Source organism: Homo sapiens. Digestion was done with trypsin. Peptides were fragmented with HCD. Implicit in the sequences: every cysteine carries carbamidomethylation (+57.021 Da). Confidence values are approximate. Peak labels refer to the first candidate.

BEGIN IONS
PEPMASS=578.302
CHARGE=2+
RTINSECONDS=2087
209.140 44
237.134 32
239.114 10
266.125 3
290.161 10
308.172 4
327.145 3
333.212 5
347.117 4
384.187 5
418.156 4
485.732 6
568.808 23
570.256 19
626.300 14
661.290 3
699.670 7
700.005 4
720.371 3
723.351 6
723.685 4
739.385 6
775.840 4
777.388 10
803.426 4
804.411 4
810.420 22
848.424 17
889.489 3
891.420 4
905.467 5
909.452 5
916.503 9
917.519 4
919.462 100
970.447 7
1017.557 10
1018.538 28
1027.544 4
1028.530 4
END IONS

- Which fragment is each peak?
    209.14 a2
  237.13 b2
  290.16 b3-H2O
  308.17 b3
  384.19 y3-NH3
  720.37 y6
  777.39 y7
  848.42 y8
  919.46 y9
  1018.54 y10

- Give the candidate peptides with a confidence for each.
  HVAAGTAFPQ(deam)R
Estimated probability: 0.99
Next best: none close

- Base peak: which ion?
  You are looking at y9 at m/z 919.462, which corresponds to the last 9 residues (AAGTAFPQR), charge 1+.

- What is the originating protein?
  Coiled-coil domain-containing protein 117 (CCDC117, Q8IWD4), residues 239 to 249.

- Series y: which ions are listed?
  y6, y7, y8, y9 and y10.

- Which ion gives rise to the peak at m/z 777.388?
  Peak m/z 777.388 -> y7: the last 7 residues (GTAFPQR), charge 1+.